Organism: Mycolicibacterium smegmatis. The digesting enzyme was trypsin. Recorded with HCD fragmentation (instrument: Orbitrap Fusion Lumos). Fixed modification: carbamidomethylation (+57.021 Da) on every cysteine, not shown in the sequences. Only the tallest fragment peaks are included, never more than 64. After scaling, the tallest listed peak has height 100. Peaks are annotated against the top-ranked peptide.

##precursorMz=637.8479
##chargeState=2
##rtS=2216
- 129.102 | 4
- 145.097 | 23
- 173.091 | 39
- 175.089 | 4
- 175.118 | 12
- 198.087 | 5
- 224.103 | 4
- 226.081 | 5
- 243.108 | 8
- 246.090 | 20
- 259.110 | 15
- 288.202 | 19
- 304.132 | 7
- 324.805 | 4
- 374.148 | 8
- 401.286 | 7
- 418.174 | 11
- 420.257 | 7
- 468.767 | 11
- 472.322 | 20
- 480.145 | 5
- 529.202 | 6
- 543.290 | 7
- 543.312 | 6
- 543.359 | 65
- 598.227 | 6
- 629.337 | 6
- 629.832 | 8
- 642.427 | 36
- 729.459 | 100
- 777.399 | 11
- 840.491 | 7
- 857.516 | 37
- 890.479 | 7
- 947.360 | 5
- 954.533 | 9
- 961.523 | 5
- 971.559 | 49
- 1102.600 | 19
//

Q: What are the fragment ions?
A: 175.118 y1, 288.202 y2, 401.286 y3, 472.322 y4, 543.359 y5, 642.427 y6, 729.459 y7, 857.516 y8, 971.559 y9, 1102.600 y10, 173.091 b2, 304.132 b3, 418.174 b4, 840.491 y8-NH3, 420.257 y8-H2O++, 954.533 y9-NH3, 543.290 y10-NH3++, 529.202 b5-NH3, 145.097 a2, 629.337 p-NH3++, 243.108 internal-NQ, 246.090 internal-MN, 374.148 internal-MNQ

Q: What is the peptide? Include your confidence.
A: TAMNQSVAAIIR
Estimated confidence: 0.99